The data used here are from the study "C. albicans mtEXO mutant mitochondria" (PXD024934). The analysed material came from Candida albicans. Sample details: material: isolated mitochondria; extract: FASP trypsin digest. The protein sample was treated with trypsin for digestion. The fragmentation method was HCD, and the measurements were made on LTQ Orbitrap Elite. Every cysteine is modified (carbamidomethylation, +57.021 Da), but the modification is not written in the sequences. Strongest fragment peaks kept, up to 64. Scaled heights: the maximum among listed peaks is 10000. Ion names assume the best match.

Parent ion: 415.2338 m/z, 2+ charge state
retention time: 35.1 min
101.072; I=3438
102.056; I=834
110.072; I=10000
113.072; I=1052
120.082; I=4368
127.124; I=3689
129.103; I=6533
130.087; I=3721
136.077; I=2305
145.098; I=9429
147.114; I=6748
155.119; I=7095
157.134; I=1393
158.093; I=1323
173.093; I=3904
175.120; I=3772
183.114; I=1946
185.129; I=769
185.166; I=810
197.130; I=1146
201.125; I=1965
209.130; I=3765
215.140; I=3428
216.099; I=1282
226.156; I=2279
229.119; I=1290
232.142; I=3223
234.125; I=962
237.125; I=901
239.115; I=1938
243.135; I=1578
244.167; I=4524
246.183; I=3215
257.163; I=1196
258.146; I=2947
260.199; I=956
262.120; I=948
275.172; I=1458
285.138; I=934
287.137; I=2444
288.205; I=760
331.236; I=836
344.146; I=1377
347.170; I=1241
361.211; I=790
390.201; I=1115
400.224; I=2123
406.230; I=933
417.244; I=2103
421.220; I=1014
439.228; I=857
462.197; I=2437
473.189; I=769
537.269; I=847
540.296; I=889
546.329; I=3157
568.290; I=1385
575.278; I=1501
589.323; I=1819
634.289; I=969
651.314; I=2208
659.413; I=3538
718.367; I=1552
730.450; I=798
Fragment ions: 147.114 (y(1)+ +K) | 244.167 (y(2)+ +P) | 239.115 (b(2)+ +HT) | 439.228 (b(4)+ +LS) | 129.103 (y(1)-H2O+) | 130.087 (y(1)-NH3+) | 226.156 (y(2)-H2O+) | 421.220 (b(4)-H2O+) | 568.290 (b(5)-H2O+) | 406.230 (p-H2O++) | 110.072 (Imm-H) | 120.082 (Imm-F)
Best candidate: HTLSFPK
How sure: near certain
Mods: none | Theoretical neutral mass: 828.4494 Da | Precursor error: +4.4 ppm | Backbone bonds with an ion: 4 of 6 | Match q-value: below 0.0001 | Organism: Candida albicans | Measured neutral mass: 828.453 Da | Residues the ladder does not order: H1-T2, L3-S4